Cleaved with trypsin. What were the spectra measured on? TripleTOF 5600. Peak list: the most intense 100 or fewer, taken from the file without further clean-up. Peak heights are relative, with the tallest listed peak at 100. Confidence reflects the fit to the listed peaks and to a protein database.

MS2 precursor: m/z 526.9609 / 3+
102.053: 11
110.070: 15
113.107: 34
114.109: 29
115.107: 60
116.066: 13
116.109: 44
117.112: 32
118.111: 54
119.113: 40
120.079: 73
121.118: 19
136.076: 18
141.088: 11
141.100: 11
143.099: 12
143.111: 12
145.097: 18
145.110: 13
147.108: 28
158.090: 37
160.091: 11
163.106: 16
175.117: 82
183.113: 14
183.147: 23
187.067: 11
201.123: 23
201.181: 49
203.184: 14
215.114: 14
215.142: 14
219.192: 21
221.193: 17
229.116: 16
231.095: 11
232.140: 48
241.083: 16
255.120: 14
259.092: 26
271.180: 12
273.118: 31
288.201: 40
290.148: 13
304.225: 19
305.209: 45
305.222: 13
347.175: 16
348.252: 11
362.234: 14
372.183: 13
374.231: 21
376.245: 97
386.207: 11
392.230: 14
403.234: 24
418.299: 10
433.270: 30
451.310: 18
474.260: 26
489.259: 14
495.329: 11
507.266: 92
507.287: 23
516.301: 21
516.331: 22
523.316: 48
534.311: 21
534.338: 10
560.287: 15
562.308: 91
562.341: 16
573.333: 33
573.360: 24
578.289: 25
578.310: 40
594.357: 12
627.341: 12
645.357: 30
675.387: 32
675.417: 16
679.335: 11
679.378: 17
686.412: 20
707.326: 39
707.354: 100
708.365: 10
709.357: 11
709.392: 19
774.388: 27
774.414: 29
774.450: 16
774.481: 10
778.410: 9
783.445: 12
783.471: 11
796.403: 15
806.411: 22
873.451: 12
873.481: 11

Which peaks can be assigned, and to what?
mz,ion
175.117,y_1
288.201,y_2
474.260,y_4
573.333,y_5
686.412,y_6
783.471,y_7
392.230,y_7^2+
376.245,b_1
523.316,b_2
594.357,b_3
709.392,b_4
796.403,b_5
158.090,y_1-NH3
271.180,y_2-NH3
778.410,b_5-H2O
348.252,a_1
495.329,a_2
102.053,Imm-E
305.209,intact tag
113.107,tag reporter
114.109,tag reporter
115.107,tag reporter
116.109,tag reporter
117.112,tag reporter
118.111,tag reporter
119.113,tag reporter
121.118,tag reporter

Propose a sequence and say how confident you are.
[iTRAQ8plex]-AFADSPIVGEIR
Estimated probability: 0.99
Other possibilities: none in contention

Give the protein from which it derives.
Uncharacterized protein (Ahy_B03g067675, A0A445A7Q0), residues 487 to 498.

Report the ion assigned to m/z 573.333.
The peak at m/z 573.333 is the ion y_5, which here means the last 5 residues (VGEIR), charge 1+.